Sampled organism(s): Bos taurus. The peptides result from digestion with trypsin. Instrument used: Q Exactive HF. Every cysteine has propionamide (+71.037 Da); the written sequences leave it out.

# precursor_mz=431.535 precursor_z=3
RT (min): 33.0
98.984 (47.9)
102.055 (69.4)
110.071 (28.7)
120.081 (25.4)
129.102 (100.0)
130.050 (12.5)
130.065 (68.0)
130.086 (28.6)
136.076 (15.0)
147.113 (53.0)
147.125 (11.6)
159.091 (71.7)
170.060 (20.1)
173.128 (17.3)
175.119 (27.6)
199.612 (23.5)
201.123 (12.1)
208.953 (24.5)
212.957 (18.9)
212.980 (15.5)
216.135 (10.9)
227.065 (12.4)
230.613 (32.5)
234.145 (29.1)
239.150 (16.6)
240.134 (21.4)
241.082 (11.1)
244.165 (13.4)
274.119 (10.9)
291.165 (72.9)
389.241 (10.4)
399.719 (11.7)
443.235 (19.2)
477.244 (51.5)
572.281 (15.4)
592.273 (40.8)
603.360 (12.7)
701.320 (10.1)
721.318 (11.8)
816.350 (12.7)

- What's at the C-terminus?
  Lysine (K)

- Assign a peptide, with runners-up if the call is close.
  KQWEEDWGSK
Chance of being right: 99%
Other possibilities: none

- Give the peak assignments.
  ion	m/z
y1	147.113
y2	234.145
y3	291.165
y4	477.244
y5	592.273
y6	721.318
b3	443.235
b4	572.281
b5	701.320
b6	816.350
y1-H2O	129.102
y1-NH3	130.086
y2-H2O	216.135
y4-NH3++	230.613
b2-H2O	239.150
b2-NH3	240.134
b2-H2O++	120.081
imm(E)	102.055
imm(W)	159.091

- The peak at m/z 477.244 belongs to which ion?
  That's y4 at m/z 477.244, in other words the last 4 residues (WGSK), charge 1+.

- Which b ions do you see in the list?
  b3, b4, b5 and b6.

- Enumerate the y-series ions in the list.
  y1, y2, y3, y4, y5 and y6.